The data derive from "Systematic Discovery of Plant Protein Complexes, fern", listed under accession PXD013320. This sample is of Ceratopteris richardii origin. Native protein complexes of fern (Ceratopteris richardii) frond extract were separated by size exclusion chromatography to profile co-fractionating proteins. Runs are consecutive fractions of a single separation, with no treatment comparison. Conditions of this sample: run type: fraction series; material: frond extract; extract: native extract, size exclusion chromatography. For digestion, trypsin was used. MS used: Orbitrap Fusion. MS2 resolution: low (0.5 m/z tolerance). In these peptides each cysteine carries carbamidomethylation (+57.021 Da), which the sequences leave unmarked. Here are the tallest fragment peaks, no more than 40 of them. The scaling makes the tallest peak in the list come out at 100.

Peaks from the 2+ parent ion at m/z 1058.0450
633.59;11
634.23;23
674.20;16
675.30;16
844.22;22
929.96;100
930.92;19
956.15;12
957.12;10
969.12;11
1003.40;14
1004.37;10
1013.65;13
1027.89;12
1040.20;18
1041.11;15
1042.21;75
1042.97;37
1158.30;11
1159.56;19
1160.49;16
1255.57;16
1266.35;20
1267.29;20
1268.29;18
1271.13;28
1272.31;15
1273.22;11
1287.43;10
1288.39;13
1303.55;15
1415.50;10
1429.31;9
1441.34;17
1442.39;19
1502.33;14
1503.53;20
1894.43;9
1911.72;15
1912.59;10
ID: AAIEVESQQSDLGILEEVGK
Chance of being right: 0.90
Molecular formula: C90H151N23O35
Share of listed intensity explained: 25%
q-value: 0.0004
Species: Ceratopteris richardii
Precursor neutral mass: 2114.075 Da
Peaks accounted for:
674.20	y6
844.22	y8
1159.56	y11
1287.43	y12
1415.50	y13
1502.33	y14
956.15	b9
1158.30	b11
1441.34	b14
1911.72	b18
1160.49	y11 M+1
1442.39	b14 M+1
1912.59	b18 M+1